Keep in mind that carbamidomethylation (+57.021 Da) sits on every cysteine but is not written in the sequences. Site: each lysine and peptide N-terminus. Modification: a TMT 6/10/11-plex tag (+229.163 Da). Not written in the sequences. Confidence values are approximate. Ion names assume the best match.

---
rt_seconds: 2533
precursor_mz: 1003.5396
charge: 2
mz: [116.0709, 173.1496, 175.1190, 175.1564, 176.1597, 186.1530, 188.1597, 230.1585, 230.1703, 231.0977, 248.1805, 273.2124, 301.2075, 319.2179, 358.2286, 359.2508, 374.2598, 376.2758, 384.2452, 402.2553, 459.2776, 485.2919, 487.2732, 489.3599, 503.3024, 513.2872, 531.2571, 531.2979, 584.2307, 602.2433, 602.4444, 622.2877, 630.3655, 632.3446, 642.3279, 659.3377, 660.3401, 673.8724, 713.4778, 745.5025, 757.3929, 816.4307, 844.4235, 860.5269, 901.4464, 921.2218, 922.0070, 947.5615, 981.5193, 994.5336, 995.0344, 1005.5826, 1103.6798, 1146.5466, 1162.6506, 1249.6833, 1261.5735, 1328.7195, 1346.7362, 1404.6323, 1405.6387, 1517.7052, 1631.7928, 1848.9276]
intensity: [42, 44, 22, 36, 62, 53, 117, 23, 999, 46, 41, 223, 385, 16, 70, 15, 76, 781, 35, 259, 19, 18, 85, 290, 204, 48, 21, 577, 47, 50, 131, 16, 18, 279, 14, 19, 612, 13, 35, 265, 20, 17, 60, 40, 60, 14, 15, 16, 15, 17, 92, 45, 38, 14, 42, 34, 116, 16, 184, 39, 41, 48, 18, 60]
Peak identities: 230.1703 -> tag ion; 231.0977 -> internal-TE; 273.2124 -> a1; 301.2075 -> b1; 359.2508 -> y1-NH3; 374.2598 -> a2; 376.2758 -> y1; 384.2452 -> b2-H2O; 402.2553 -> b2; 489.3599 -> y2; 503.3024 -> a3; 513.2872 -> b3-H2O; 531.2979 -> b3; 602.4444 -> y3; 632.3446 -> a4; 642.3279 -> b4-H2O; 660.3401 -> b4; 673.8724 -> y11^2; 745.5025 -> y4; 757.3929 -> b5; 816.4307 -> a6; 844.4235 -> b6; 860.5269 -> y5; 901.4464 -> b7; 947.5615 -> y6; 994.5336 -> precursor-H2O^2; 995.0344 -> precursor-NH3^2; 1146.5466 -> b10; 1162.6506 -> y9; 1249.6833 -> y10; 1261.5735 -> b11; 1328.7195 -> y11-H2O; 1346.7362 -> y11; 1404.6323 -> b12; 1405.6387 -> b12 M+1; 1517.7052 -> b13
Likeliest peptide: ATEEPSGTGSDE[Methyl]LIK
ID confidence: highly likely
PTMs: methylation on E12 | Elemental formula: C80[13C]8H146N18[15N]2O32 | Monoisotopic mass: 2005.0621 Da | Precursor error: +1.3 ppm | Protein: Caveolae-associated protein 1 (Cavin1, O54724) | Location: 33-47 | Precursor neutral mass: 2005.065 Da | Order taken from the database: T8-G9

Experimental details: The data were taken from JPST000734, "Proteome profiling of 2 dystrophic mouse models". The material is from Mus musculus. Conditions of this sample: strain: C57BL/6 background; material: tibialis anterior muscle; health: mixed: healthy and Duchenne muscular dystrophy models; time: 16 weeks of age; multiplexed genotypes: wild type, mdx, mdx52 (3 mice each); fraction: IEF fraction 25. Proteins were proteolysed with trypsin. Mass spectrometer Q Exactive, fragmentation HCD.